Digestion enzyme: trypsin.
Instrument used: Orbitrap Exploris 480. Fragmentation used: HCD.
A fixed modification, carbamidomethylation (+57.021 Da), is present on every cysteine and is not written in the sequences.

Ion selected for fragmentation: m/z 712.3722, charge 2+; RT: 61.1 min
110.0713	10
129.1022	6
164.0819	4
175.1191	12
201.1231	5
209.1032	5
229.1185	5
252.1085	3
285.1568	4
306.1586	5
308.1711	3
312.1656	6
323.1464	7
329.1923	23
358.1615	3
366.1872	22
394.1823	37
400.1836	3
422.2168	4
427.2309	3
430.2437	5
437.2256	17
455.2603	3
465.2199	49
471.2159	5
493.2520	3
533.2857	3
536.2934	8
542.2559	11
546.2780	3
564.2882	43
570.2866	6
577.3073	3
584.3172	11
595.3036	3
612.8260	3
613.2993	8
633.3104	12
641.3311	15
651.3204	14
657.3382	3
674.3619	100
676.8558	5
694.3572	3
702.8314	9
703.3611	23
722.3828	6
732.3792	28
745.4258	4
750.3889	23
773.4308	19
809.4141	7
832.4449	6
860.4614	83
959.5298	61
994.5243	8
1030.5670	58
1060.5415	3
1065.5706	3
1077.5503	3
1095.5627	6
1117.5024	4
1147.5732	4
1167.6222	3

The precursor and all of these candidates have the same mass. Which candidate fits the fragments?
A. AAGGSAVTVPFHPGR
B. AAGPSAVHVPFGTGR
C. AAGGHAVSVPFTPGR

Best fit: C
b and y ions that find a matching peak: 8 for A, 5 for B and 20 for C.

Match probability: 99%
Explained peaks: 175.12 y1, 329.19 y3, 430.24 y4, 577.31 y5, 674.36 y6, 773.43 y7, 860.46 y8, 959.53 y9, 1030.57 y10, 1167.62 y11, 584.32 y11++, 612.83 y12++, 641.33 y13++, 676.86 y14++, 394.18 b5, 465.22 b6, 564.29 b7, 651.32 b8, 750.39 b9, 1095.56 b12, 312.17 y3-NH3, 657.34 y6-NH3, 422.22 y8-NH3++, 546.28 b7-H2O, 633.31 b8-H2O, 732.38 b9-H2O, 1077.55 b12-H2O, 366.19 a5, 437.23 a6, 536.29 a7, 209.10 HA internal, 252.11 GGH internal, 308.17 HAV internal, 323.15 AGGH internal, 110.07 immonium H